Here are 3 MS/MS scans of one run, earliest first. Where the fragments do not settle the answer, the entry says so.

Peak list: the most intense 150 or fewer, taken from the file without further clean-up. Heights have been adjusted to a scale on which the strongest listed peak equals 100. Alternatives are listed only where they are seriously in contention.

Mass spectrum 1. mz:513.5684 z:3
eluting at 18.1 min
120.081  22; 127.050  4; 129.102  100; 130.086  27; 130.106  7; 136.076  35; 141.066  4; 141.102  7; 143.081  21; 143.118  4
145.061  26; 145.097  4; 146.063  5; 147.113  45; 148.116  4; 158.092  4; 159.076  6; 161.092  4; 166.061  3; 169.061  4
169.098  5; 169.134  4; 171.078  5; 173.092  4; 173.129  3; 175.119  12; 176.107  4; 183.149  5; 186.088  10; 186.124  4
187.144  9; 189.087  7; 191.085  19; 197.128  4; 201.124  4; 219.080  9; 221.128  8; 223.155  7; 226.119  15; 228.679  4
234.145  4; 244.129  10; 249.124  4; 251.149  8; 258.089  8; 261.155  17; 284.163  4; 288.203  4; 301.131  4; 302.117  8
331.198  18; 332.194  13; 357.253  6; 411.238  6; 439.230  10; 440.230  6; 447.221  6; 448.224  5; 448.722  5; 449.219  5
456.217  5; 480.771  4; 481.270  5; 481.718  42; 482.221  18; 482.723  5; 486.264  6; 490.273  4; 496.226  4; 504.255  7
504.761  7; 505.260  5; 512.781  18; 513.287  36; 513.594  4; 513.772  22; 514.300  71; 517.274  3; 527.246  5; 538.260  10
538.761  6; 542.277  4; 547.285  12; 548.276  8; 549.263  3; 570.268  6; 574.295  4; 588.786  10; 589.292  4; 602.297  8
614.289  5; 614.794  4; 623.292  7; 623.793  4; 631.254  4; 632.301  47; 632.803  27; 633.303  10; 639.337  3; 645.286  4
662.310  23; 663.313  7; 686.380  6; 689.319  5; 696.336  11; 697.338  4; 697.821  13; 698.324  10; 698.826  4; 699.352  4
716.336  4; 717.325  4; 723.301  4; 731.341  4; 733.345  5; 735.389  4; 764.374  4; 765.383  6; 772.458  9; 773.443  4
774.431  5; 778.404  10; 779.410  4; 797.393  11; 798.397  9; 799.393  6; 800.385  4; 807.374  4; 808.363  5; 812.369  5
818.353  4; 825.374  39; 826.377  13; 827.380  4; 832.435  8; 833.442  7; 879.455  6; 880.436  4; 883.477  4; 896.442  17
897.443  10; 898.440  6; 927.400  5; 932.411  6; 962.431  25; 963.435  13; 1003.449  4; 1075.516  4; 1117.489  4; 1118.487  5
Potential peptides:
- GSMSTIHYNTN[Deamidated]ANK, probability 75%
- GSMSTIHYN[Deamidated]TNANK, probability 25%
Positional isomers that this scan does not fully resolve.
Measured neutral mass: 1537.683 Da
Annotated peaks, taking the likeliest candidate: y1+ 147.113, y2+ 261.155, y3+ 332.194, y4+ 447.221, y6+ 662.310, y7+ 825.374, y8+ 962.431, y8++ 481.718, y9+ 1075.516, y9++ 538.260, y10++ 588.786, y11++ 632.301, y12++ 697.821, b2+ 145.061, y1-H2O+ 129.102, y1-NH3+ 130.086, y2-NH3+ 244.129, y6-NH3+ 645.286, y11-H2O++ 623.292, b2-H2O+ 127.050, b3-H2O+ 258.089, b12-NH3++ 631.254, AN-CO internal 158.092, ST-CO internal 161.092, ST-H2O internal 171.078, AN internal 186.088, ST internal 189.087, SM-CO internal 191.085, SM internal 219.080, IH-CO internal 223.155, IH internal 251.149, HY internal 301.131, STIH internal 439.230, imm(Y) 136.076, y1-H2O+ 13C 130.106, b2+ 13C 146.063, y1+ 13C 148.116, STIH internal 13C 440.230, y8++ 13C 482.221, y8++ 13C2 482.723, y9++ 13C 538.761, y10++ 13C 589.292, y11-H2O++ 13C 623.793, y11++ 13C 632.803, y11++ 13C2 633.303, y6+ 13C 663.313, y12++ 13C 698.324, y12++ 13C2 698.826, y7+ 13C 826.377, y7+ 13C2 827.380, y8+ 13C 963.435

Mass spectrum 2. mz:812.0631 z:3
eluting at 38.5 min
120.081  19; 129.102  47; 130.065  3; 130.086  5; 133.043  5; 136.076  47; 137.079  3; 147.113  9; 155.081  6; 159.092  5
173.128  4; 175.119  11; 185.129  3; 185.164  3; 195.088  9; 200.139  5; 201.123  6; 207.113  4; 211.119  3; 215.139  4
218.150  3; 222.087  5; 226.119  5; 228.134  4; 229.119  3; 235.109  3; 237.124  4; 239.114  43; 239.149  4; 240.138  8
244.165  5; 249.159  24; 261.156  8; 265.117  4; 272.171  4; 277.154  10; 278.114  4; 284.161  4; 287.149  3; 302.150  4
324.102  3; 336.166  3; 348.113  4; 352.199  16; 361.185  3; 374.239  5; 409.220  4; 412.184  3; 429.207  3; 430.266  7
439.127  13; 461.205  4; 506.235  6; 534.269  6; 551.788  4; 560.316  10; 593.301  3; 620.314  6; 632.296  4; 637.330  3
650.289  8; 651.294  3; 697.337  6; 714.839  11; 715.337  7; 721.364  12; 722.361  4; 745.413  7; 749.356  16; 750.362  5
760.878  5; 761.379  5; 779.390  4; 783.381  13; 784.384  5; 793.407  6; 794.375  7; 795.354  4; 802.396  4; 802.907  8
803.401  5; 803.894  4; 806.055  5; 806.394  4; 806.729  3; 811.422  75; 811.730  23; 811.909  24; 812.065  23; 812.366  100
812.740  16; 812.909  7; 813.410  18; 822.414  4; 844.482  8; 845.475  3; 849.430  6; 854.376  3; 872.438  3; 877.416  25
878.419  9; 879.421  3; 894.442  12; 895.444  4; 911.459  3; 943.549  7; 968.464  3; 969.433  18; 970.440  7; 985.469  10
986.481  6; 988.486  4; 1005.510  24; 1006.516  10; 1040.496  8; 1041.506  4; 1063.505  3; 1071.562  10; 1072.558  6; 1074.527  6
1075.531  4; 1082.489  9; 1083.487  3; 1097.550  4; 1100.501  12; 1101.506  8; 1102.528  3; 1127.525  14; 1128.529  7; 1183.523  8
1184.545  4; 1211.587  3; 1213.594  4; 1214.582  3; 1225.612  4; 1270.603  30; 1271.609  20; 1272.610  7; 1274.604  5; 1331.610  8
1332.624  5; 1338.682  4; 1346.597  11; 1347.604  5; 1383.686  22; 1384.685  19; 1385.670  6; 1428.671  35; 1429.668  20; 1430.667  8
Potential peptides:
- FRSDGSVQKPGFSAWYNSFPR at M+1, probability 99%
Chemical formula: C112H157N31O31; Backbone bonds with an ion: 13 of 20; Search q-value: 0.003; Measured neutral mass: 2433.167 Da (M+1 peak)
Annotated peaks: y1+ 175.119, y2+ 272.171, y5+ 620.314, y6+ 783.381, y8+ 1040.496, y9+ 1127.525, y10+ 1274.604, y11+ 1331.610, y12+ 1428.671, y12++ 714.839, b4+ 506.235, b6+ 650.289, b7+ 749.356, b8+ 877.416, b9+ 1005.510, b10++ 551.788, y5-NH3++ 302.150, b2-NH3+ 287.149, b9-NH3+ 988.486, a7+ 721.364, parent-NH3+++ 806.055, parent+++ 811.730, imm(F) 120.081, imm(Y) 136.076, imm(W) 159.092, imm(Y) 13C 137.079, b6+ 13C 651.294, y12++ 13C 715.337, a7+ 13C 722.361, b7+ 13C 750.362, y6+ 13C 784.384, parent-NH3+++ 13C 806.394, parent-NH3+++ 13C2 806.729, parent+++ 13C 812.065, b8+ 13C 878.419, b8+ 13C2 879.421, b9+ 13C 1006.516, y8+ 13C 1041.506, y9+ 13C 1128.529, y11+ 13C 1332.624, y12+ 13C 1429.668, y12+ 13C2 1430.667

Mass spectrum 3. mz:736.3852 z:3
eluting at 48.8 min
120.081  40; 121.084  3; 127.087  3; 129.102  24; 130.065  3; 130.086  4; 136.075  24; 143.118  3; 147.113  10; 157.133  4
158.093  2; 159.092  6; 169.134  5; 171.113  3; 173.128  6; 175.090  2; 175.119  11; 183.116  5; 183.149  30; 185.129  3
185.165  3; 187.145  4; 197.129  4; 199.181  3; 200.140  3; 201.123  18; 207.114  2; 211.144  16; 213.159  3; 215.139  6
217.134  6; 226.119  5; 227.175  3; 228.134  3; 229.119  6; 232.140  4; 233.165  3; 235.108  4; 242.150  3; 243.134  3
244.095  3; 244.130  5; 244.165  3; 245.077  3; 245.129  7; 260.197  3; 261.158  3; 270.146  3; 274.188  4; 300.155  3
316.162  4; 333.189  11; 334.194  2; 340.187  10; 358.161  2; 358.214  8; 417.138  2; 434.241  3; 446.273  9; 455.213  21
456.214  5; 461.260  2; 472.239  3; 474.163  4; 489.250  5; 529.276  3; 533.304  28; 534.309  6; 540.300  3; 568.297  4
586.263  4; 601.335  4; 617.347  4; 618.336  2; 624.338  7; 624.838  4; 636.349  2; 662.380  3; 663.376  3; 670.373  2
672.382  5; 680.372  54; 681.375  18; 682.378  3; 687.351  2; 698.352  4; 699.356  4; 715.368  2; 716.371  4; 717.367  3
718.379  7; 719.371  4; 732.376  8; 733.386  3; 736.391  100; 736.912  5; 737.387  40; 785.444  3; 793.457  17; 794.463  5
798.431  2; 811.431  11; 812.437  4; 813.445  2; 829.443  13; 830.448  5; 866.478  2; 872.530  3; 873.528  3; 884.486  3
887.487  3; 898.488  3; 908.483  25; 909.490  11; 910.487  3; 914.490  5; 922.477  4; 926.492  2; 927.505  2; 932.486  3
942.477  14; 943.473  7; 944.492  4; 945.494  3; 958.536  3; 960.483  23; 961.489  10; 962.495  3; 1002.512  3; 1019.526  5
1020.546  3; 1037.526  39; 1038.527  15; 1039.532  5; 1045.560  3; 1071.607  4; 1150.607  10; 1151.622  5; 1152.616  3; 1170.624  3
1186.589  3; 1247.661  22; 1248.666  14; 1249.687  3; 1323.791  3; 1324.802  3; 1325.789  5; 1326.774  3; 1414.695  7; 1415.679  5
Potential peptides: no reliable match
Measured neutral mass: 2206.134 Da

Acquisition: Proteins were cut into peptides with trypsin. MS2 spectra: HCD, acquired on Q Exactive HF.